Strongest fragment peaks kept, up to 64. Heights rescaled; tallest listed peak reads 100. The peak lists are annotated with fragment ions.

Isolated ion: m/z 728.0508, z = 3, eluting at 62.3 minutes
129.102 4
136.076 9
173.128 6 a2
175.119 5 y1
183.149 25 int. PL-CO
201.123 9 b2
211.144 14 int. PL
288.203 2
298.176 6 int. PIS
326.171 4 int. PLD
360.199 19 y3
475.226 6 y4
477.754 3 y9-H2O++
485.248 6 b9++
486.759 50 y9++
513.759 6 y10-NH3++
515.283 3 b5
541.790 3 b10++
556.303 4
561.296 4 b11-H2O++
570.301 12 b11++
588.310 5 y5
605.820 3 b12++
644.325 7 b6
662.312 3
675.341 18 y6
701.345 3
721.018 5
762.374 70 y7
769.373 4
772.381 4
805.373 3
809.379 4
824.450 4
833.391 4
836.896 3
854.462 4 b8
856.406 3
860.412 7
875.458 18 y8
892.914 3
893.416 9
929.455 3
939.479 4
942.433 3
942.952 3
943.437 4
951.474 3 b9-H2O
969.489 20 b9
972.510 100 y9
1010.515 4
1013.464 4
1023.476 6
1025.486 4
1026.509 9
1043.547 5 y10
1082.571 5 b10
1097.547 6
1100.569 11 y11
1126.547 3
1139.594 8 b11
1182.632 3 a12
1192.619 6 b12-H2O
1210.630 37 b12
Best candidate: LSGEKEPLDLGAPISSLDGQR
Probability correct: 0.99
Other contenders: none close
Modifications: none
Cleavages seen: 15 of 20
Source protein: Regulator of G-protein signaling 12 (RGS12, O14924)
Position in protein: 1078-1098
Taxon: Homo sapiens
Neutral mass: 2181.131 Da

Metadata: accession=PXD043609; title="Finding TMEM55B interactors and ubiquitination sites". The material is from Homo sapiens. The study asks how the lysosomal protein TMEM55B coordinates cellular responses to oxidative stress. GFP-tagged TMEM55B (wild type or the PPXY-motif mutant P66A) was immunoprecipitated from U2OS cells treated with or without sodium arsenite, and the interactors and ubiquitination sites of TMEM55B were identified by mass spectrometry. The sample: strain: U2OS; material: cells; genotype: overexpression of TMEM55B-GFP; extract: GFP immunoprecipitation, gel bands. The protease here was trypsin. Recorded with HCD fragmentation (instrument: Orbitrap Fusion Lumos).